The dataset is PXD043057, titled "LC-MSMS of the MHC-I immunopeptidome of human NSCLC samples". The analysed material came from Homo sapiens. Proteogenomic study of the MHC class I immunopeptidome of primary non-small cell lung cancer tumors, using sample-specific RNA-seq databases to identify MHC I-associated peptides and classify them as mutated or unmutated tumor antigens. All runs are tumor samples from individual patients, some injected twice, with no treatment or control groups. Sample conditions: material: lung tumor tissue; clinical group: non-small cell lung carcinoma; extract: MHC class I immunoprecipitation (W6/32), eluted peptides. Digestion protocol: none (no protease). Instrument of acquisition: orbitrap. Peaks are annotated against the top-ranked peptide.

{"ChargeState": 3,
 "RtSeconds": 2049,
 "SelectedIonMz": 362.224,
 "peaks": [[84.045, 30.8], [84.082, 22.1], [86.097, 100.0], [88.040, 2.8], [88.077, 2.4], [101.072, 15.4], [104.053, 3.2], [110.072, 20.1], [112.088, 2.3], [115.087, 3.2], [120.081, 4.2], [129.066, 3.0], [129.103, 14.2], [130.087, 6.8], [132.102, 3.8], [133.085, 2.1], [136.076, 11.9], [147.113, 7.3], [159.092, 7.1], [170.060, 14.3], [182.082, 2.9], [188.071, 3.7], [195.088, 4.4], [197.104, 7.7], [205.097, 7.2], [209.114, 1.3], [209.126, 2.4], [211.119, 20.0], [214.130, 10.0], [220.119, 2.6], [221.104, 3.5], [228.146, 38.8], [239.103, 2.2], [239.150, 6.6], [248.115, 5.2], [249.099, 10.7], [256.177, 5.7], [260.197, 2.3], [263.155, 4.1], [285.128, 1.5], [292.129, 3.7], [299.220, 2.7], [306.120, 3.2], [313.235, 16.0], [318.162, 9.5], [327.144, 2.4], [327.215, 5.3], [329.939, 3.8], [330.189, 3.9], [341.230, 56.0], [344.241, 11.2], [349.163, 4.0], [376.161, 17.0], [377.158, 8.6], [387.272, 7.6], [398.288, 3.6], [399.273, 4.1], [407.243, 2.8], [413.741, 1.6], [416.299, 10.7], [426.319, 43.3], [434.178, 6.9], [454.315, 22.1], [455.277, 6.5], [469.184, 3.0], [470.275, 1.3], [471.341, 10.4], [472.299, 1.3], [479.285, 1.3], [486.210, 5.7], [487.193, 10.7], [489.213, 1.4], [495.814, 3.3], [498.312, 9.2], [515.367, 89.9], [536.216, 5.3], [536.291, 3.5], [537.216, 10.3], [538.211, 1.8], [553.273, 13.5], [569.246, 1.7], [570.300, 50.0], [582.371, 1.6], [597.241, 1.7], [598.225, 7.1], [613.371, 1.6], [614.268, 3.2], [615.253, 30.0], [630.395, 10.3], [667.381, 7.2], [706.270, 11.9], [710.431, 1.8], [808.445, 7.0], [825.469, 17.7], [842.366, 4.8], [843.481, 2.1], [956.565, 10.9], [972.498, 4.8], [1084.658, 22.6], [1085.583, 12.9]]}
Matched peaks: 84.045 = Q-NH3 immonium; 84.082 = K-NH3 immonium; 86.097 = L/I immonium; 88.040 = D immonium; 101.072 = Q immonium; 112.088 = R-NH3 immonium; 129.103 = y1-H2O; 130.087 = y1-NH3; 147.113 = y1; 197.104 = b2-NH3; 214.130 = b2; 260.197 = y2; 299.220 = a3; 327.215 = b3; 398.288 = y3-H2O; 399.273 = y3-NH3; 416.299 = y3; 455.277 = b4; 515.367 = y4; 553.273 = b5-NH3; 570.300 = b5; 613.371 = y5-NH3; 630.395 = y5; 808.445 = b7-NH3; 825.469 = b7; 1084.658 = p
Peptide call: GRLQDVRLK (0.99)
Mods: none; Formula: C46H85N17O13; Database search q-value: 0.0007; Protein: Intersectin-2 (ITSN2, Q9NZM3)
Probable co-eluting peptide: ARILQQHGY, 3+, precursor 362.53. Ions: 182.082 = y1; 228.146 = b2; 239.103 = y2; 341.230 = b3; 376.161 = y3; 454.315 = b4; 582.371 = b5; 710.431 = b6